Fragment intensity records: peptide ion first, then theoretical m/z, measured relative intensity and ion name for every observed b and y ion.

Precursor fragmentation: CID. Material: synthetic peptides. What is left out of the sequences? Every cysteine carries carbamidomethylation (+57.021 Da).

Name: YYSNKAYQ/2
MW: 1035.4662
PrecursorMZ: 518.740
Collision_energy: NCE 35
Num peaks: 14
147.076 10 y1
310.140 70 y2
327.134 290 b2
328.656 40 b5²⁺
381.177 10 y3
414.166 60 b3
437.209 60 y7²⁺
509.272 629 y4
623.315 50 y5
656.304 30 b5
710.347 999 y6
727.341 80 b6
873.410 60 y7
890.404 200 b7

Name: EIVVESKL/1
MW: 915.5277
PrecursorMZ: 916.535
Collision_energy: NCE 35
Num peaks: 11
260.197 20 y2
342.202 370 b3
347.229 390 y3
441.271 619 b4
476.271 629 y4
570.313 969 b5
575.340 769 y5
657.345 999 b6
674.408 599 y6
785.440 839 b7
787.492 200 y7

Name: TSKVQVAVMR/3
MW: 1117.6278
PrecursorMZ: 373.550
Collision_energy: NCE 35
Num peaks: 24
159.095 10 b3²⁺
175.119 40 y1
189.087 90 b2
203.118 60 y3²⁺
238.636 160 y4²⁺
272.658 110 b5²⁺
288.170 100 y5²⁺
306.159 350 y2
317.182 50 b3
322.192 380 b6²⁺
352.200 50 y6²⁺
357.711 509 b7²⁺
405.228 999 y3
407.245 60 b8²⁺
416.250 30 b4
465.781 450 y8²⁺
472.765 10 b9²⁺
476.265 749 y4
509.297 549 y9²⁺
544.309 230 b5
575.333 509 y5
643.377 170 b6
714.414 50 b7
802.460 10 y7

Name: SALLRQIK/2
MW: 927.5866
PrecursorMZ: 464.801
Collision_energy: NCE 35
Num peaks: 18
147.113 130 y1
159.076 110 b2
260.197 70 y2
272.160 170 b3
272.682 10 y4²⁺
329.224 80 y5²⁺
335.206 60 b6²⁺
385.766 989 y6²⁺
388.255 50 y3
391.748 30 b7²⁺
421.285 220 y7²⁺
541.346 140 b5
544.357 320 y4
657.441 500 y5
669.404 380 b6
770.525 280 y6
782.488 999 b7
841.562 20 y7